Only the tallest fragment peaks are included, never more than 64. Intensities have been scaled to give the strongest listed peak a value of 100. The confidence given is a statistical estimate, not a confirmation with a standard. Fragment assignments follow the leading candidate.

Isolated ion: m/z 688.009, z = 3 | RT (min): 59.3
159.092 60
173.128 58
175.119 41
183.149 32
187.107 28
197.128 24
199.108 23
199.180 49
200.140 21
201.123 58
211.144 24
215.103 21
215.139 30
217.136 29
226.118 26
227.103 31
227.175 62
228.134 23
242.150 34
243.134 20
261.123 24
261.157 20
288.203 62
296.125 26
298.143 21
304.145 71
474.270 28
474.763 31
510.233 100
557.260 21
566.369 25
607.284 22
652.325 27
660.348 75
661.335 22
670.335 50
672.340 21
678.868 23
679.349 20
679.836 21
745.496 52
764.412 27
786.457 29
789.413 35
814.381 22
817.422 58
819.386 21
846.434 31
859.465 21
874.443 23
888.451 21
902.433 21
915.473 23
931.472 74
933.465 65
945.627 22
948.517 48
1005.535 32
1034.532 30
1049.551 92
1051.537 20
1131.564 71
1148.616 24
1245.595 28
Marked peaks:
y(1) +R: 175.119
y(2) +L: 288.203
y(4) +AD: 474.270
y(5) +W: 660.348
y(6) +W: 846.434
y(7) +S: 933.465
y(9) +PT: 1131.564
y(10) +N: 1245.595
y(11)++ +L: 679.836
b(4): 510.233
b(5) +P: 607.284
b(5)++: 304.145
b(7) +PL: 817.422
b(8) +N: 931.472
imm(W): 159.092
Suggested sequence: H[+57.0215]SDLPPLNPTSWWADLR
How sure: very low
Competing matches: HSD[+57.0215]LPPLNPTSWWADLR, very low; [+57.0215]-HSDLPPLNPTSWWADLR, very low

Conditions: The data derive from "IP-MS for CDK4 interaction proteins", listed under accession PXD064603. The origin of the sample is Homo sapiens. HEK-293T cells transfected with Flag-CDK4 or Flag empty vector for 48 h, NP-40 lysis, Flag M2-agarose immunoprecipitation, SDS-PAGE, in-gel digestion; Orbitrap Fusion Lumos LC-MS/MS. Sample conditions: strain: HEK-293T; material: cells; genotype: Flag-CDK4 overexpression; treatment: anti-Flag immunoprecipitation; time: 48 h after transfection; extract: Flag M2-agarose pull-down, SDS-PAGE. Protease: trypsin. Instrument and fragmentation method: Orbitrap Fusion Lumos, HCD.